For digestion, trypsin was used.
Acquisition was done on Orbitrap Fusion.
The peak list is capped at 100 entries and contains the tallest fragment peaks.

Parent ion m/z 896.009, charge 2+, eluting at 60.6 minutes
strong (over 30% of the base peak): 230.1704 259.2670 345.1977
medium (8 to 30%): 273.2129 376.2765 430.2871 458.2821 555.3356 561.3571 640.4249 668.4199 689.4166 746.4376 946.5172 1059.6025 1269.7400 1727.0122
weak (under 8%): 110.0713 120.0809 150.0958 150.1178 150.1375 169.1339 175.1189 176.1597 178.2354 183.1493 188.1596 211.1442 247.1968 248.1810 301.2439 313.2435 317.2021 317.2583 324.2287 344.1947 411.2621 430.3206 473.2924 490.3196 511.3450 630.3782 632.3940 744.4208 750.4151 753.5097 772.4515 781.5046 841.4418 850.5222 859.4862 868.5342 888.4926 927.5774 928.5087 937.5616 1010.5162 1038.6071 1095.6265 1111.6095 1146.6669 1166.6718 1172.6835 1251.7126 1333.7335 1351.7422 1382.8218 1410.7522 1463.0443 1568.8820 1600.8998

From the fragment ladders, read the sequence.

With m/z 896.009 and charge 2+, the precursor has a neutral mass of 1790.003 Da.

y series read C-terminus first; origin at water plus a proton (19.018):
y1 376.2765: +357.2587 = K(+229.16)
y2 490.3196: +114.0431 = N
y3 561.3571: +71.0375 = A
y4 632.3940: +71.0369 = A
y5 689.4166: +57.0226 = G
y ion 1010.5162: +321.0996 = residues left unassigned
y ion 1333.7335: +323.2173 = residues left unassigned
Intact peptide (MH+) less the final y ion: 457.28 = possibly D + L/I, or E + V, after taking off the terminal +229.16

b ladder as read from the N-terminus, with a proton (1.007) as the base:
b1 345.1977: +344.1904 = D with the terminal +229.16
b2 458.2821: +113.0844 = L/I
b3 555.3356: +97.0535 = P
b4 668.4199: +113.0843 = L/I
b5 781.5046: +113.0847 = L/I
b6 868.5342: +87.0296 = S

From b 868.5342, y 689.4166 and the neutral mass: 234.07 = possibly M(+15.99) + S

Reading, N- to C-terminus: [TMT6plex]-DLPLLS{234.07}GAANK[TMT6plex] (unresolved stretches are given as masses). L stands for leucine or isoleucine, which have the same mass.

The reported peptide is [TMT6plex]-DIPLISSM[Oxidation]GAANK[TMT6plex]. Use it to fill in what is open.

- SM[Oxidation]: calculated 234.067, observed 234.07
The peptide's calculated mass is 1790.001 Da.

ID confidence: 99%
Annotation:
mz,ion
345.1977,b1
230.1704,tag ion
458.2821,b2
430.2871,a2
1269.7400,y11-CH4SO
946.5172,y8-CH4SO
668.4199,b4
376.2765,y1
561.3571,y3
555.3356,b3
689.4166,y5
640.4249,a4
1059.6025,y9-CH4SO
490.3196,y2
859.4862,y7-CH4SO
781.5046,b5
772.4515,y6-CH4SO
753.5097,a5
632.3940,y4
324.2287,internal-IPL
868.5342,b6
1333.7335,y11
1172.6835,y10-CH4SO
1382.8218,y12-CH4SO
1010.5162,y8
1038.6071,b8-CH4SO
937.5616,b7-H2O
1166.6718,b10-CH4SO
317.2021,a1
850.5222,b6-H2O
411.2621,internal-PLIS
1351.7422,b12-CH4SO
473.2924,y2-NH3
1095.6265,b9-CH4SO